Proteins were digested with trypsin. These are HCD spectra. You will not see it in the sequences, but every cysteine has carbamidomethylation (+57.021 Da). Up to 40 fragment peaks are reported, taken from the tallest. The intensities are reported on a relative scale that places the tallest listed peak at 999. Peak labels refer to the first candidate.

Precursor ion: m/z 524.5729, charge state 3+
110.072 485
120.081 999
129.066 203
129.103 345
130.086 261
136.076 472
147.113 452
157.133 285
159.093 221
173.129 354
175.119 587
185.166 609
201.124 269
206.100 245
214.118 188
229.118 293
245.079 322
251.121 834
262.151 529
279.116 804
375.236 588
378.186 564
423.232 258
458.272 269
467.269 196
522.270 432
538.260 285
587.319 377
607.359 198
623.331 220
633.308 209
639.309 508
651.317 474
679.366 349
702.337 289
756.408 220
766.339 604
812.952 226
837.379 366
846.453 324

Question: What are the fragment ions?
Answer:
120.081: F immonium
251.121: a2
279.116: b2
766.339: y6
375.236: y3
175.119: y1
378.186: b3
262.151: y2
651.317: y5
522.270: y4
587.319: y5-CH4SO
837.379: y7
173.129: int. LS-CO
245.079: int. DE
229.118: int. LD
458.272: y4-CH4SO
201.124: int. LS
633.308: y5-H2O

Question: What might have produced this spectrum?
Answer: MFVLDEADEM[Oxidation]LSR (99%)

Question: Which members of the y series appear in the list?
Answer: y1, y2, y3, y4, y5, y6 and y7.

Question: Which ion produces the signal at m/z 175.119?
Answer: You are looking at y1 at m/z 175.119, which corresponds to the last residue (R), charge 1+.